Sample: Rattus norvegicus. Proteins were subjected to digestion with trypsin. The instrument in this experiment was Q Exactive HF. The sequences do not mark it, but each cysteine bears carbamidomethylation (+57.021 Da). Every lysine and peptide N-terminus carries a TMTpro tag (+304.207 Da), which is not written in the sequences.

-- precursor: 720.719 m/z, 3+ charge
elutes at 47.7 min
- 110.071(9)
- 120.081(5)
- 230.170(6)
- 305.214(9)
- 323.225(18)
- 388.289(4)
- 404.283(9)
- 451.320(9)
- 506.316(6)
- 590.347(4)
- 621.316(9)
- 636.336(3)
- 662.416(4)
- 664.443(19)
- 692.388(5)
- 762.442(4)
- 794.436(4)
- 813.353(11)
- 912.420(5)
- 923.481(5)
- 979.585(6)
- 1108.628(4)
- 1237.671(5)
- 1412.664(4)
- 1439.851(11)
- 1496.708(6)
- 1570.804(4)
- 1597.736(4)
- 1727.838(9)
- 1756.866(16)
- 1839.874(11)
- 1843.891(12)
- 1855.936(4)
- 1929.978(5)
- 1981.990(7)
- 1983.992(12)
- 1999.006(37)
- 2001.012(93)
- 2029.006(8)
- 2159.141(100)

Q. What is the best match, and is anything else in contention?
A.
1. VGEGFEEETVDGRK	99%

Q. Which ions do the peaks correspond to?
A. 120.081 is Imm-F, 305.214 is whole tag, 404.283 is b1, 451.320 is y1, 590.347 is b3, 664.443 is y3, 762.442 is y4-NH3, 794.436 is b5, 923.481 is b6, 979.585 is y6, 1108.628 is y7, 1237.671 is y8, 1496.708 is b11, 1570.804 is y11, 1756.866 is y13